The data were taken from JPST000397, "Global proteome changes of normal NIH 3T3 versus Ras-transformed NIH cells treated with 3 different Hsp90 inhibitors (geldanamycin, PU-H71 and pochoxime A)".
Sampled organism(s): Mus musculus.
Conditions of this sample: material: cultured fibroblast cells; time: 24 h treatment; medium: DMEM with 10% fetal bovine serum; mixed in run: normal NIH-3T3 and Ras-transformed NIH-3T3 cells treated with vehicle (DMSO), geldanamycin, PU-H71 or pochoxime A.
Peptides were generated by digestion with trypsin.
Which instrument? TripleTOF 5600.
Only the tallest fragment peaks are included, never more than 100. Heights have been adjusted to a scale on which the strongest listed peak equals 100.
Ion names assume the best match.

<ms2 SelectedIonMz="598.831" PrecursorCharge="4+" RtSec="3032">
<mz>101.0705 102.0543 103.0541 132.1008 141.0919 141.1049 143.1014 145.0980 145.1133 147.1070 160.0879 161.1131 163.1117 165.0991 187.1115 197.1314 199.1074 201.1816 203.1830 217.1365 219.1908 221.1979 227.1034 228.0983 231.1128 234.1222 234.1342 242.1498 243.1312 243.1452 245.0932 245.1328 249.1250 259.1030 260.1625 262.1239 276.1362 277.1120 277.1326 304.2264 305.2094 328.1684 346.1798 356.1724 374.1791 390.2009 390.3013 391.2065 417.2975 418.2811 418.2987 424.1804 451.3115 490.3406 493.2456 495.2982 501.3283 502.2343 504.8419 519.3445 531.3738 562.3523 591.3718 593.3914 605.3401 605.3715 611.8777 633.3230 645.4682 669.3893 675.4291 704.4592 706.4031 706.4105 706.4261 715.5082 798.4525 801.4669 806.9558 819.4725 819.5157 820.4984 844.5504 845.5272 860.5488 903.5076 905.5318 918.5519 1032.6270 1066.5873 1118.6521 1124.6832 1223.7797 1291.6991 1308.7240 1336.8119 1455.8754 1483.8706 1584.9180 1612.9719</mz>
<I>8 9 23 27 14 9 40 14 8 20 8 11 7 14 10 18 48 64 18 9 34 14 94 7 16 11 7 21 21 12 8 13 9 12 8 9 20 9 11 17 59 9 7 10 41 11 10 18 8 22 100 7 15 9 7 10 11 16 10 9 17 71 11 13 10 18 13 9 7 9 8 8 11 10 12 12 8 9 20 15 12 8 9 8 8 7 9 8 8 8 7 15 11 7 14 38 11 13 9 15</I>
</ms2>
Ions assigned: {"y1": 132.10, "y2": 260.16, "y5": 633.32, "b1": 418.30, "b2": 519.34, "b4^2+": 504.84, "b5^2+": 562.35, "b6^2+": 611.88, "b7": 1336.81, "b8": 1483.87, "b9^2+": 806.96, "y2-H2O": 242.15, "y2-NH3": 243.13, "y3-NH3": 390.20, "b2-H2O": 501.33, "b9-NH3^2+": 798.45, "a1": 390.30, "a8": 1455.88, "internal TGK[+304.2054]D": 706.40, "immonium Q": 101.07, "immonium E": 102.05}
Putative peptide: [+304.2054]-LTGK[+304.2054]DVNFEFPEFQL
How sure: 0.99
Alternatives: none found
Modifications: an iTRAQ 8-plex tag on the N-terminus and an iTRAQ 8-plex tag on K4
Chemical formula: C98[13C]14H170N24[15N]2O31
Matched intensity: 27%
Backbone bonds with an ion: 11 of 14
Residues the ladder does not order: G3-K4, P11-F13